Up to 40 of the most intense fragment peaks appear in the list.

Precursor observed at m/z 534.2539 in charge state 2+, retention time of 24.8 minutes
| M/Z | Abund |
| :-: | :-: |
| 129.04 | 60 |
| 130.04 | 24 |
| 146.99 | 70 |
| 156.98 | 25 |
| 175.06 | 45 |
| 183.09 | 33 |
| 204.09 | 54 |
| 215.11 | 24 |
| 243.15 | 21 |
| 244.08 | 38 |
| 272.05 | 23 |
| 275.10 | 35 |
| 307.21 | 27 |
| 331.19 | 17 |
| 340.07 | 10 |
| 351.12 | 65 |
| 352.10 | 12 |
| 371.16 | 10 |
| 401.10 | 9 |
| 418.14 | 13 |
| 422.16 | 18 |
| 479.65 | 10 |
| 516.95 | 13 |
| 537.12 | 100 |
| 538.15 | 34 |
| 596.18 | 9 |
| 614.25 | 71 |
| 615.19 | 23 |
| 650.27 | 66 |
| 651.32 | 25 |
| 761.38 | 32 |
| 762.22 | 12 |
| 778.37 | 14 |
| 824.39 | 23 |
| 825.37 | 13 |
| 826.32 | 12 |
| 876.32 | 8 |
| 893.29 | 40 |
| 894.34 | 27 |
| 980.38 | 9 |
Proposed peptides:
1. SSDQLGEFGK [99%]
Molecular formula: C45H70N12O18; Calculated monoisotopic mass: 1066.4931 Da; Mass error: +0.1 ppm; Bond coverage: 7 of 9; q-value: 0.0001; Protein's organism: Xenopus laevis; Order taken from the database: G6-E7, G9-K10
Interpreted peaks: 129.04 (y1-H2O), 146.99 (y1 or a2), 156.98 (b2-H2O), 175.06 (b2), 204.09 (y2), 272.05 (b3-H2O), 351.12 (y3), 352.10 (y3 isotope), 401.10 (b4-NH3), 418.14 (b4), 537.12 (y5), 538.15 (y5 isotope), 650.27 (y6), 651.32 (y6 isotope), 778.37 (y7), 876.32 (y8-NH3), 893.29 (y8), 894.34 (y8 isotope), 980.38 (y9)

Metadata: Taxonomy: Xenopus laevis. Sample conditions: material: egg extract; extract: biotinylated H3.3 N-terminal tail peptide pull-down, streptavidin beads. Protein digestion was performed with trypsin. Instrument: Orbitrap Fusion, HCD. MS2 resolution: low (0.5 m/z tolerance).